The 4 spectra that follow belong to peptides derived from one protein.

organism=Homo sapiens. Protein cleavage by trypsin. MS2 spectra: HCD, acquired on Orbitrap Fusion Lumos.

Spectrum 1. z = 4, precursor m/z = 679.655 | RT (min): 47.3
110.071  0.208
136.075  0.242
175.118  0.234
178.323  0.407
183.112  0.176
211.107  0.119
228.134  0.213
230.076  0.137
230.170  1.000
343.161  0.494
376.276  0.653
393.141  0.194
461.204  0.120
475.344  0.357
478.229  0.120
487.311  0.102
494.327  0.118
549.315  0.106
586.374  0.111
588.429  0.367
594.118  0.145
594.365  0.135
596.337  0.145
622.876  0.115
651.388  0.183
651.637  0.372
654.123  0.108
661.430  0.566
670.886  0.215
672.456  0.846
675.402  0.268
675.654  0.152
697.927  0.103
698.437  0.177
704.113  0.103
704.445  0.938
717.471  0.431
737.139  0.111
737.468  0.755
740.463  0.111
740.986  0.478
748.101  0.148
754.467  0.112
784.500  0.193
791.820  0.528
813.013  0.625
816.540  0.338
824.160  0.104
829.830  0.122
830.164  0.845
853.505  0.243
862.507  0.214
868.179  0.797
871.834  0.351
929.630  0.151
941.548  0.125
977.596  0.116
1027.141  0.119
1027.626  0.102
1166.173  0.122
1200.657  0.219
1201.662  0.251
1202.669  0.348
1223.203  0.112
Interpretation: INDYVEK(+229.16)GSHGK(+229.16)IVELVK(+229.16), 0.99
Fragment annotation:
- 110.071: imm(H)
- 136.075: imm(Y)
- 211.107: b2-NH3
- 228.134: b2
- 230.076: ND internal
- 230.170: tag ion
- 343.161: b3
- 376.276: y1
- 393.141: NDY internal
- 475.344: y2
- 487.311: EK(+229.16) internal
- 494.327: y9+++
- 586.374: VEK(+229.16) internal
- 588.429: y3
- 594.118: y15++++
- 594.365: y15++++ isotope
- 596.337: b12+++
- 622.876: y16++++
- 651.388: y17++++
- 651.637: y17++++ isotope
- 661.430: y12+++
- 672.456: y8++
- 675.402: parent-NH3++++
- 675.654: parent-NH3++++ isotope
- 704.445: y13+++
- 717.471: y4
- 737.468: y14+++
- 740.986: y9++
- 784.500: y10++
- 791.820: y15+++
- 813.013: y11++
- 816.540: y5
- 830.164: y16+++
- 868.179: y17+++
- 929.630: y6

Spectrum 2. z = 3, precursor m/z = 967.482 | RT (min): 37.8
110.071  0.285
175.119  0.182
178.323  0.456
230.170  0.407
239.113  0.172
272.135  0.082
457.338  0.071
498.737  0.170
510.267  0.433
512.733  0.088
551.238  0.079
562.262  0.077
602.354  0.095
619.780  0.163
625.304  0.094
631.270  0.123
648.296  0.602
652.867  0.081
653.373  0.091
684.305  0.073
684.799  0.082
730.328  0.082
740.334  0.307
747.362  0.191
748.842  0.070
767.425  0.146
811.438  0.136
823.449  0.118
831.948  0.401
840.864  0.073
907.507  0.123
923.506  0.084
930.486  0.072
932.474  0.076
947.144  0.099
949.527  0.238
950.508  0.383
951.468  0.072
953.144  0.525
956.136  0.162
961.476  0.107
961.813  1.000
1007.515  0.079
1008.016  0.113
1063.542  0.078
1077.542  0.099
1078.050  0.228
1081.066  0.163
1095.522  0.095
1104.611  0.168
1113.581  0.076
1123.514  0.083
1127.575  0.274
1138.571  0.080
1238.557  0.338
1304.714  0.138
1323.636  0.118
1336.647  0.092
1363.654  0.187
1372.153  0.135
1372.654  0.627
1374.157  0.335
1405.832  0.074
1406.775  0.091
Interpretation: HTTERDFHVDEQTTVK(+229.16)VPMMNR, 0.99
Fragment annotation:
- 110.071: imm(H)
- 175.119: y1
- 230.170: tag ion
- 239.113: b2
- 272.135: y2-NH3
- 512.733: b8++
- 551.238: y4
- 562.262: b9++
- 602.354: y8++
- 619.780: b10++
- 625.304: b5
- 631.270: y5-NH3
- 648.296: y5
- 652.867: y9++
- 653.373: y9++ isotope
- 684.305: b11++
- 730.328: y6-NH3
- 740.334: b6
- 747.362: y6
- 767.425: y11++
- 823.449: y12-NH3++
- 831.948: y12++
- 840.864: b14-NH3++
- 930.486: y14-NH3++
- 961.476: parent-H2O+++
- 961.813: parent-NH3+++
- 1007.515: y15++
- 1008.016: y15++ isotope
- 1077.542: b16++
- 1078.050: b16++ isotope
- 1081.066: y16++
- 1104.611: y7
- 1123.514: b9
- 1138.571: y17++
- 1238.557: b10
- 1304.714: y9
- 1363.654: b21++

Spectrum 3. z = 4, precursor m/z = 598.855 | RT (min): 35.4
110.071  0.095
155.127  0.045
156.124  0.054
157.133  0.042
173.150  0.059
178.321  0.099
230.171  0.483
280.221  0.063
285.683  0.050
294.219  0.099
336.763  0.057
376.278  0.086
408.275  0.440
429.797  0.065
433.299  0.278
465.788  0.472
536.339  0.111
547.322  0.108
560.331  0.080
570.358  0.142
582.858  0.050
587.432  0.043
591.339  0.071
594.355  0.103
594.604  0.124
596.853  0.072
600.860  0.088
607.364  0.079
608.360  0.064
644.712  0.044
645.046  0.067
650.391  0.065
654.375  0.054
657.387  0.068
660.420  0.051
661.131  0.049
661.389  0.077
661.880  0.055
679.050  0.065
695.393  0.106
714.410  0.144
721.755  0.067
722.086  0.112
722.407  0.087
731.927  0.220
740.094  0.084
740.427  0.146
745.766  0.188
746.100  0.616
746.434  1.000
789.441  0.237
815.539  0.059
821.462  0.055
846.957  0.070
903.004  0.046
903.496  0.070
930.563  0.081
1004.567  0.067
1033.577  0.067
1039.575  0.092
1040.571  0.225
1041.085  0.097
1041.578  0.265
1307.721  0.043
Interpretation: (+229.16)-K(+229.16)IN(+0.98)DYVEK(+229.16)GSHGK(+229.16), 0.99
Fragment annotation:
- 110.071: imm(H)
- 230.171: tag ion
- 285.683: y3++
- 294.219: b1++
- 376.278: y1
- 408.275: b3++
- 433.299: y2
- 465.788: b4++
- 536.339: y6++
- 547.322: b5++
- 560.331: b8+++
- 570.358: y3
- 587.432: b1
- 594.355: parent-H2O++++
- 594.604: parent-NH3++++
- 596.853: b6++
- 600.860: y7++
- 608.360: b10+++
- 650.391: y8++
- 657.387: y4
- 714.410: y5
- 731.927: y9++
- 789.441: y10++
- 815.539: b3
- 846.957: y11++
- 903.496: y12++
- 930.563: b4

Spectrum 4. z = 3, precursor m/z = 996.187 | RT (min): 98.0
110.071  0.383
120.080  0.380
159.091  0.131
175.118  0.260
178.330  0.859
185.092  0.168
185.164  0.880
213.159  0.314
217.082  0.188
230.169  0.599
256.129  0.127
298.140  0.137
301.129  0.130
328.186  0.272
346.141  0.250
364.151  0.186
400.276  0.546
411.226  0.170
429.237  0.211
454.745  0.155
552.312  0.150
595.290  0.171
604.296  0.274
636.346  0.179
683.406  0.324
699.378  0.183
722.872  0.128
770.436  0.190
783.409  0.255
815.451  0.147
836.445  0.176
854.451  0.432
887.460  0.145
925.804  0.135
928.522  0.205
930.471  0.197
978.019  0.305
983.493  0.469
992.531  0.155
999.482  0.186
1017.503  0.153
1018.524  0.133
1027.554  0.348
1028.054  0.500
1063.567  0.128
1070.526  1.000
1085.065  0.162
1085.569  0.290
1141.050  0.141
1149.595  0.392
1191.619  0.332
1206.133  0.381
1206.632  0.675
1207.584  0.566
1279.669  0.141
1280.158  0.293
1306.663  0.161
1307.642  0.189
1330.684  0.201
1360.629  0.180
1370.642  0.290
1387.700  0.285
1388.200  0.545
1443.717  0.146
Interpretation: LVDTFLEDVK(+229.16)NLYHSEAFSINFR, 0.99
Fragment annotation:
- 110.071: imm(H)
- 120.080: imm(F)
- 175.118: y1
- 185.164: a2
- 213.159: b2
- 217.082: DT internal
- 230.169: tag ion
- 301.129: YH internal
- 328.186: b3
- 346.141: DTF-H2O internal
- 364.151: DTF internal
- 411.226: b4-H2O
- 429.237: b4
- 595.290: y10-H2O++
- 604.296: y10++
- 636.346: y5
- 783.409: y6
- 836.445: y7-H2O
- 854.451: y7
- 978.019: y14++
- 983.493: y8
- 1027.554: y15++
- 1028.054: y15++ isotope
- 1070.526: y9
- 1085.065: y16++
- 1085.569: y16++ isotope
- 1149.595: y17++
- 1206.133: y18++
- 1206.632: y18++ isotope
- 1207.584: y10
- 1279.669: y19++
- 1370.642: y11
- 1387.700: y21++
- 1388.200: y21++ isotope

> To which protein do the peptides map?
Alpha-1-antiproteinase (SERPINA1, P34955, Bos taurus).

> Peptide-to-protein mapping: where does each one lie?
LVDTFLEDVKNLYHSEAFSINFR (148-170), KINDYVEKGSHGK (178-190), INDYVEKGSHGKIVELVK (179-196), HTTERDFHVDEQTTVKVPMMNR (224-245).

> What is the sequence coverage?
Of the 416 residues in the protein, the peptides cover 64, or 15%.